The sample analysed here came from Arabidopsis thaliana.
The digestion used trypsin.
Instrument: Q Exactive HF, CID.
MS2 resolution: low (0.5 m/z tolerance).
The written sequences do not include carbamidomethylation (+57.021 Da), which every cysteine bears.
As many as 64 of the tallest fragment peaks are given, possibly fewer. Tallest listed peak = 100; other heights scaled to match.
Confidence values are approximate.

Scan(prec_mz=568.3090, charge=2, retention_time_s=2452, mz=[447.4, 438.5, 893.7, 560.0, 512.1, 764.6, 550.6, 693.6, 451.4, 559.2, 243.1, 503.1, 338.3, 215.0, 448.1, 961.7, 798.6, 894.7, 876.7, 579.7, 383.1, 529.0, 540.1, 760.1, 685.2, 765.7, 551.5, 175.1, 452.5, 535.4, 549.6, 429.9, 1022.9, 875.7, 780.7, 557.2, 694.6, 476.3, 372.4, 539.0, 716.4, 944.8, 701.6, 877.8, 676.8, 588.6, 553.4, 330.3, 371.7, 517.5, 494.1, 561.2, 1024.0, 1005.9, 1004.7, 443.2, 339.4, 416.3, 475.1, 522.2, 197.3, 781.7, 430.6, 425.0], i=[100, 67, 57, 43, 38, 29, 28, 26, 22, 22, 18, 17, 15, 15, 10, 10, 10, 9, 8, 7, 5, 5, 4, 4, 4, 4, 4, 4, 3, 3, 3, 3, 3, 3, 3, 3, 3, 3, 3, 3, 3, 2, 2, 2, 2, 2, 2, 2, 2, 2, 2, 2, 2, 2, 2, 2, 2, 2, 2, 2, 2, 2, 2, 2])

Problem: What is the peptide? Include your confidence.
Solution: LEEANKLYR
Probability correct: 99%
Other candidates: none found

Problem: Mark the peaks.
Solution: y1 at 175.1 | y2 at 338.3 | b3 at 372.4 | y6++ at 383.1 | y7-H2O++ at 438.5 | y7++ at 447.4 | y3 at 451.4 | y3 M+1 at 452.5 | y8-H2O++ at 503.1 | y8++ at 512.1 | precursor-H2O++ at 559.2 | y4 at 579.7 | y5 at 693.6 | y5 M+1 at 694.6 | y6 at 764.6 | y6 M+1 at 765.7 | b7 at 798.6 | y7-H2O at 875.7 | y7-NH3 at 876.7 | y7-NH3 M+1 at 877.8 | y7 at 893.7 | y7 M+1 at 894.7 | b8 at 961.7

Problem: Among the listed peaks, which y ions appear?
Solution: y1, y2, y3, y4, y5, y6, y7 and y8.

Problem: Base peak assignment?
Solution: m/z 447.4 = y7++; the last 7 residues (EANKLYR), charge 2+.

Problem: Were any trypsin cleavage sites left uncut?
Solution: 1: after K6.